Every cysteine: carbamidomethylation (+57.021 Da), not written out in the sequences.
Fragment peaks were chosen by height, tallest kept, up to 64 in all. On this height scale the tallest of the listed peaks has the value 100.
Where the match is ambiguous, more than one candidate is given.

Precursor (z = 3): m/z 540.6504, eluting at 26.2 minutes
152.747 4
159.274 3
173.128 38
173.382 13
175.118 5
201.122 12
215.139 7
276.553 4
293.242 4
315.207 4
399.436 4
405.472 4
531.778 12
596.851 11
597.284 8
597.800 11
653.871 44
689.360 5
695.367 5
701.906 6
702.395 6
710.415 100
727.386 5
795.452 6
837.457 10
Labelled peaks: y1 +R = 175.118, y8 = 795.452, y11²⁺ +LQR = 596.851, y12²⁺ +N = 653.871, y13²⁺ +L = 710.415, b2 +TV = 201.122, y13-NH3²⁺ = 701.906, a2 = 173.128
Possible peptides: {"TVLNLQRPGGVNPVR": 0.90}
Error: +1.6 ppm
Share of listed intensity explained: 67%
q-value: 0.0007
Organism: Ferrimicrobium acidiphilum
Precursor neutral mass: 1618.929 Da

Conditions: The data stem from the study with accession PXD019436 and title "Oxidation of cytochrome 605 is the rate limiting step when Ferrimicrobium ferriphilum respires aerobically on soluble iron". Species of origin: Ferrimicrobium acidiphilum DSM 19497. The sample: strain: DSM 19497; material: cells. The digest was prepared with trypsin. Mass spectrometer: Orbitrap Fusion. Fragmentation method: HCD.